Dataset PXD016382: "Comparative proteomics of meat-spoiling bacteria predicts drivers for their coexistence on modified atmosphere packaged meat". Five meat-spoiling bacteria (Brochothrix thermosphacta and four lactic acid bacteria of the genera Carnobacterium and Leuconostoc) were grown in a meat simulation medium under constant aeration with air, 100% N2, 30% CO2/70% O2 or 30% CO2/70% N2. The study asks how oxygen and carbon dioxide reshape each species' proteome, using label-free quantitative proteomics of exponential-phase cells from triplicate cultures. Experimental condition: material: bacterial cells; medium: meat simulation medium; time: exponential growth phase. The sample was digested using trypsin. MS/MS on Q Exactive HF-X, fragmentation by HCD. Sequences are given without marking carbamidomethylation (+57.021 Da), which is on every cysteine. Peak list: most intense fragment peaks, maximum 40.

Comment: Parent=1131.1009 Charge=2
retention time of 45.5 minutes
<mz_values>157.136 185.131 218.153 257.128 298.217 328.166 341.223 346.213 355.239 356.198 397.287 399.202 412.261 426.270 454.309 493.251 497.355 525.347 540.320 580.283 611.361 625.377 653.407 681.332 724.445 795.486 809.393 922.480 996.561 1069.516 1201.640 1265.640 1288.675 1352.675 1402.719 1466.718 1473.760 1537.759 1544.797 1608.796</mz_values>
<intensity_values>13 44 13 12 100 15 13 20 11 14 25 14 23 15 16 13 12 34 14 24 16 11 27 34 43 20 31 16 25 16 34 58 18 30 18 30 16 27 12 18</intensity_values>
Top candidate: AILVGAQAANSPVM[Oxidation]IQTSM[Oxidation]GAAK (confidence 0.99)
Elemental formula: C95H165N27O32S2; Calculated mass: 2260.1555 Da; Error: +14.0 ppm; Matched intensity: 89%; Cleavages seen: 18 of 22; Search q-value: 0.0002; Protein's organism: Carnobacterium divergens; Measured neutral mass: 2260.187 Da
What each peak is:
ion	m/z
a2	157.136
b2	185.131
y2	218.153
int. GAQ	257.128
b3	298.217
int. GAQA	328.166
int. LVGA	341.223
y4	346.213
int. VGAQ	356.198
b4	397.287
b5	454.309
y5	493.251
a6	497.355
b6	525.347
y6	580.283
b7	653.407
y7	681.332
b8	724.445
b9	795.486
y8	809.393
y9	922.480
b11	996.561
y10	1069.516
y12-64	1201.640
y12	1265.640
y13-64	1288.675
y13	1352.675
y14-64	1402.719
y14	1466.718
y15-64	1473.760
y15	1537.759
y16-64	1544.797
y16	1608.796